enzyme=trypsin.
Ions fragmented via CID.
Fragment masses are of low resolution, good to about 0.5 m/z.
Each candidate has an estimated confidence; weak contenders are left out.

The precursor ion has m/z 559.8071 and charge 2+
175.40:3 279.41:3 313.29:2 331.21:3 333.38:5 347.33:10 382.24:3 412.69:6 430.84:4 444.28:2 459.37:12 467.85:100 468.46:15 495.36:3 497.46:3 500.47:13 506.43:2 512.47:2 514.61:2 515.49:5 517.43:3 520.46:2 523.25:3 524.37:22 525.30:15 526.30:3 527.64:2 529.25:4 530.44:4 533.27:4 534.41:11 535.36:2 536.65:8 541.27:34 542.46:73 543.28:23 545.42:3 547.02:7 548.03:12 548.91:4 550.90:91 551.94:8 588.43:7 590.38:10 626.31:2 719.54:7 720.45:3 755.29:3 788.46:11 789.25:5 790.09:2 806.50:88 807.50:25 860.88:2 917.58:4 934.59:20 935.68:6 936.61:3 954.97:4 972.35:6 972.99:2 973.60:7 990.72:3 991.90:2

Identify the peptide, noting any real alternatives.
ALKSENESLK
Estimated confidence: 99%

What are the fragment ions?
347.33 y3+ | 590.38 y5+ | 719.54 y6+ | 806.50 y7+ | 934.59 y8+ | 467.85 y8++ | 524.37 y9++ | 313.29 b3+ | 459.37 y4-NH3+ | 788.46 y7-H2O+ | 917.58 y8-NH3+ | 382.24 b4-H2O+ | 626.31 b6-NH3+ | 550.90 p-H2O++ | 720.45 y6+ isotope | 807.50 y7+ isotope | 935.68 y8+ isotope